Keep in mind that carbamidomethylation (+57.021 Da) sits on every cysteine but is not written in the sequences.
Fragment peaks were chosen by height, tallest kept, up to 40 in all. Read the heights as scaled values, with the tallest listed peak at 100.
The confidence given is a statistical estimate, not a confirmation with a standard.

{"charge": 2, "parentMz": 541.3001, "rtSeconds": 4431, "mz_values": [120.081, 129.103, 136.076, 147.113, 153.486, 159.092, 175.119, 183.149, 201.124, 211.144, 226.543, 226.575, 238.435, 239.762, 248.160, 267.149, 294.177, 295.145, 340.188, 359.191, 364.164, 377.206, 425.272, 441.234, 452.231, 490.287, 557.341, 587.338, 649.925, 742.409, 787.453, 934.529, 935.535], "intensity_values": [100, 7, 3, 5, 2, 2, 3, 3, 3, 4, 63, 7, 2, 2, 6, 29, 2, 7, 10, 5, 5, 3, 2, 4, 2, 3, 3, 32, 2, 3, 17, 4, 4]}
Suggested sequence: FFSLPLETK 0.99
Chemical formula: C53H80N10O14
Calculated mass: 1080.5855 Da
Mass error: +0.1 ppm
Share of listed intensity explained: 72%
Bonds covered: 7 of 8
Source protein: Fe2OG dioxygenase domain-containing protein (FOMPIDRAFT_1170056, S8DS29)
Protein positions: 76-84
Neutral mass: 1080.586 Da
Residues the ladder does not order: S3-L4
What each peak is:
immonium F: 120.081
y5: 587.338
a2: 267.149
y7: 787.453
int PLE: 340.188
b2: 295.145
y1-H2O: 129.103
y2: 248.160
b3-H2O: 364.164
y3-H2O: 359.191
y1: 147.113
int PLET: 441.234
y8 13C: 935.535
y8: 934.529
int LP: 211.144
int SL: 201.124
y3: 377.206
int LP-CO: 183.149
y4: 490.287
y5 2+: 294.177

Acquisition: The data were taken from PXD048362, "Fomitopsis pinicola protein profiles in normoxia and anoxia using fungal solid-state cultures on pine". Sample source (organism): Fomitopsis pinicola. The enzyme used for digestion was trypsin. Spectra from Orbitrap Exploris 480.